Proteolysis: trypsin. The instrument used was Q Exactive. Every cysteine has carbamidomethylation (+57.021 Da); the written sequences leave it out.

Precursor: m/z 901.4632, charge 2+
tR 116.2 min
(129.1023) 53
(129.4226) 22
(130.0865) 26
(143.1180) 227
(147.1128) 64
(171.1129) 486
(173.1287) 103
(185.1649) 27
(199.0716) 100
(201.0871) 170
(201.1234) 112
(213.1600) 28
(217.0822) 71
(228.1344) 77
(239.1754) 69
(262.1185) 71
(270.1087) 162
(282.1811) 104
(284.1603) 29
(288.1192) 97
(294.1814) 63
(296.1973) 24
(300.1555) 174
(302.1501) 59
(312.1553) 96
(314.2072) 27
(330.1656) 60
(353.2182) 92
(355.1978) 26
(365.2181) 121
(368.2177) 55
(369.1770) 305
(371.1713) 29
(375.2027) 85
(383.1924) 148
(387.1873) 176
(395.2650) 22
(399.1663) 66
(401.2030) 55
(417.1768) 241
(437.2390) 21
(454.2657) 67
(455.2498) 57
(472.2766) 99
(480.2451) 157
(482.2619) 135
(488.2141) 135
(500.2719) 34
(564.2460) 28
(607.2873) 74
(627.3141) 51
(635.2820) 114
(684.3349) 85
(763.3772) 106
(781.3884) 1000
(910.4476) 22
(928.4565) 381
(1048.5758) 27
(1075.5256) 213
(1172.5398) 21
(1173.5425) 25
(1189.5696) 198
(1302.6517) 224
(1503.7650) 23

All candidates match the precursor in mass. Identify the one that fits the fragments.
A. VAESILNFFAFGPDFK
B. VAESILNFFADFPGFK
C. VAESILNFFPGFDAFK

C, i.e. VAESILNFFPGFDAFK.

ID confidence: very strong, 99%
Identified fragments: 129.1023 y1-H2O; 130.0865 y1-NH3; 143.1180 a2; 147.1128 y1; 171.1129 b2; 173.1287 int(SI-CO); 199.0716 int(ES-H2O); 201.0871 int(AE); 201.1234 int(SI); 217.0822 int(ES); 228.1344 int(LN); 262.1185 int(NF); 270.1087 int(AES-H2O); 288.1192 int(AES); 294.1814 y2; 296.1973 int(SIL-H2O); 300.1555 b3; 302.1501 int(FPG); 312.1553 int(ESI-H2O); 314.2072 int(SIL); 330.1656 int(ESI); 365.2181 y3; 369.1770 b4-H2O; 375.2027 int(LNF); 387.1873 b4; 401.2030 int(AESI); 417.1768 int(PGFD); 472.2766 a5; 480.2451 y4; 482.2619 b5-H2O; 488.2141 int(PGFDA); 500.2719 b5; 627.3141 y5; 635.2820 int(PGFDAF); 684.3349 y6; 763.3772 y7-H2O; 781.3884 y7; 910.4476 y8-H2O; 928.4565 y8; 1075.5256 y9; 1172.5398 y10-NH3; 1173.5425 y10-NH3 iso1; 1189.5696 y10; 1302.6517 y11